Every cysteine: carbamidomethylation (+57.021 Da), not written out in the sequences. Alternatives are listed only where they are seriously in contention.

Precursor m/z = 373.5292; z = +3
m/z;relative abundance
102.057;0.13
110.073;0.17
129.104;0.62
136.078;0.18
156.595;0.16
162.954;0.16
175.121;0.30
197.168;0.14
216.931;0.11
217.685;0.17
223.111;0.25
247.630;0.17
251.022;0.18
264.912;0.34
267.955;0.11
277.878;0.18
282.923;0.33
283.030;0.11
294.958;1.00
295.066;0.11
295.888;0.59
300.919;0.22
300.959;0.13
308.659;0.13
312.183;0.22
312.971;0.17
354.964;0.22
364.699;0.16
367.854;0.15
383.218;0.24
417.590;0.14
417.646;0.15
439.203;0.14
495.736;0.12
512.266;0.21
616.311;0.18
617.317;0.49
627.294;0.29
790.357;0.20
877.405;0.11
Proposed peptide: KLSYDEAHR
Posterior probability: 99%
Modifications: none
Calculated monoisotopic mass: 1117.5516 Da
Share of listed intensity explained: 29%
Backbone bonds with an ion: 8 of 8
Measured neutral mass: 1117.566 Da
Residues whose order the peaks leave open: none
Labelled peaks: 102.057 = imm(E), 110.073 = imm(H), 136.078 = imm(Y), 156.595 = y2²⁺, 175.121 = y1, 247.630 = y4-H2O²⁺, 312.183 = y2, 367.854 = precursor-NH3³⁺, 383.218 = y3, 439.203 = y7²⁺, 495.736 = y8²⁺, 512.266 = y4, 627.294 = y5, 790.357 = y6

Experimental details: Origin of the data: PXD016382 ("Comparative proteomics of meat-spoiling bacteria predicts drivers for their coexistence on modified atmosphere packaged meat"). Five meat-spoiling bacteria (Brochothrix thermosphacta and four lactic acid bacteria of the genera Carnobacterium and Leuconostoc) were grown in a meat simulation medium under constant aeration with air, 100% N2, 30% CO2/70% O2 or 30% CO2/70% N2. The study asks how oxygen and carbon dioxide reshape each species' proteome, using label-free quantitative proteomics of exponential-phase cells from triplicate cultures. The peptides come from proteins digested with trypsin. Mass spectrometer Q Exactive HF-X, fragmentation HCD.